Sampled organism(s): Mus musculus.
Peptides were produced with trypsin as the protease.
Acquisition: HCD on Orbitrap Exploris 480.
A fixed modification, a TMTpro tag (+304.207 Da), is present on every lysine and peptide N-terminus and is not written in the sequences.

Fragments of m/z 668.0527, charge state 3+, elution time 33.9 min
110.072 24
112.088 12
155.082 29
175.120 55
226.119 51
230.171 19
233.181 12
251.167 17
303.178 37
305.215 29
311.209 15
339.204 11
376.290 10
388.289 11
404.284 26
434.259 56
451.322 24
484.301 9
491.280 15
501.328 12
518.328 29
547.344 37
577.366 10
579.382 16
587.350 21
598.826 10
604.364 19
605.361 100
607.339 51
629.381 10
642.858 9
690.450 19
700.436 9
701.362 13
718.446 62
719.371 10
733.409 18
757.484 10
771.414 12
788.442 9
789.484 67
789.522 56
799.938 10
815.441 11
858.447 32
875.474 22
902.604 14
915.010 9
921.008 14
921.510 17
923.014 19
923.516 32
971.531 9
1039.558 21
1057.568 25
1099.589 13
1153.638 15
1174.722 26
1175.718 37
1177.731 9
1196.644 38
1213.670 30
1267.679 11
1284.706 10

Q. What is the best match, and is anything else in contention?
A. VNSLAPGAISGTEGLRR (99%)

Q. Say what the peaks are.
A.
m/z 175.120: y1
m/z 501.328: y4
m/z 251.167: y4^2
m/z 788.442: y7
m/z 875.474: y8
m/z 1213.670: y12
m/z 607.339: y12^2
m/z 1284.706: y13
m/z 642.858: y13^2
m/z 799.938: y16^2
m/z 404.284: b1
m/z 518.328: b2
m/z 605.361: b3
m/z 718.446: b4
m/z 789.484: b5
m/z 484.301: y4-17
m/z 771.414: y7-17
m/z 858.447: y8-17
m/z 971.531: y9-17
m/z 1099.589: y11-17
m/z 1196.644: y12-17
m/z 598.826: y12-17^2
m/z 1267.679: y13-17
m/z 587.350: b3-18
m/z 700.436: b4-18
m/z 376.290: a1
m/z 577.366: a3
m/z 690.450: a4
m/z 155.082: PG internal
m/z 226.119: APG internal
m/z 339.204: LAPG internal
m/z 112.088: imm R-17
m/z 305.215: tag ion

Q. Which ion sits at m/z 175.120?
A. What appears at m/z 175.120 is y1, namely the last residue (R), charge 1+.